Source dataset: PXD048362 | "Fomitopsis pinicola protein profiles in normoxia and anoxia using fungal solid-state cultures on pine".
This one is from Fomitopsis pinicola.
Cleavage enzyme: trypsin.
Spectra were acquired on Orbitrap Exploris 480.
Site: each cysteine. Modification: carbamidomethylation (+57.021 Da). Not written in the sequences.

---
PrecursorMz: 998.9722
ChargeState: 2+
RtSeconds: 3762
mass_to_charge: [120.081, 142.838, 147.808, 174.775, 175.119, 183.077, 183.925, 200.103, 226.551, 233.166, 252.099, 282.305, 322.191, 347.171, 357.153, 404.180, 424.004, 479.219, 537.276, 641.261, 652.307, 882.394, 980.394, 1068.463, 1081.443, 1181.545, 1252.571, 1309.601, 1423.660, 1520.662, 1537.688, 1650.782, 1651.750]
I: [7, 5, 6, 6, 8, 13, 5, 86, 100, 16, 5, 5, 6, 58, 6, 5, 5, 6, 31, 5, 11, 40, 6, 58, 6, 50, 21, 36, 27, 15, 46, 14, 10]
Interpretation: AQFINNGALADTEDTNFR [99%]
Elemental formula: C85H129N25O31; Theoretical neutral mass: 1995.9286 Da; Precursor mass error: +0.6 ppm; Bond coverage: 13 of 17; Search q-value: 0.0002; Protein: DUF1793-domain-containing protein (FOMPIDRAFT_1054860, S8EYX6); Protein positions: 229-246; Residues whose order the peaks leave open: A1-Q2, A10-D11, T12-E13, T15-N16
Annotated peaks:
immonium F 120.081
y1 175.119
b2-NH3 183.077
b2 200.103
y2 322.191
b3 347.171
int(NNGA) 357.153
y4 537.276
y5 652.307
y7 882.394
y8-NH3 980.394
y9 1068.463
y10 1181.545
y11 1252.571
y12 1309.601
y13 1423.660
y14-NH3 1520.662
y14 1537.688
y15 1650.782